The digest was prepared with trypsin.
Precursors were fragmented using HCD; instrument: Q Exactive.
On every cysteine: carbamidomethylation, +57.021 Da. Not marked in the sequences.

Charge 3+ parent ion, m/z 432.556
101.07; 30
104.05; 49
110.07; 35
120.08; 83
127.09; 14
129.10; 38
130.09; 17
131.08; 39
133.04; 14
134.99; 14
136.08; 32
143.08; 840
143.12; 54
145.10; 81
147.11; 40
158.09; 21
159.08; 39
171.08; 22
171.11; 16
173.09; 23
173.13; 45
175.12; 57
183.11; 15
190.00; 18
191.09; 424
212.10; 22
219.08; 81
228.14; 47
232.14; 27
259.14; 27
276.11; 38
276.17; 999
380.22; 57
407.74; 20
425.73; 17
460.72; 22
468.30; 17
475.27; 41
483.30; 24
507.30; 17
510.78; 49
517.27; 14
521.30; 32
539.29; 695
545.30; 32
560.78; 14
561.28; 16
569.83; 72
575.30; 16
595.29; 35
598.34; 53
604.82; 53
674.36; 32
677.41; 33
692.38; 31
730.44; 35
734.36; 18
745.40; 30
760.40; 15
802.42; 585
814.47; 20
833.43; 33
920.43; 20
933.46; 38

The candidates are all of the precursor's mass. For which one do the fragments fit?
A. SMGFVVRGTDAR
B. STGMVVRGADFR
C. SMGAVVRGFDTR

C, i.e. SMGAVVRGFDTR.

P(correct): 99%
Fragment matches: y2 (276.17), y10^2 (539.29), a2 (191.09), imm. F (120.08), b2 (219.08), y1 (175.12), internal AV-CO (143.12), y11^2 (604.82), imm. M (104.05), y9^2 (510.78), internal GAV (228.14), y8^2 (475.27), b3 (276.11), y5 (595.29), y7-NH3 (833.43), y2-NH3 (259.14), y1-NH3 (158.09), y6-NH3 (734.36), y7^2 (425.73), internal AV (171.11)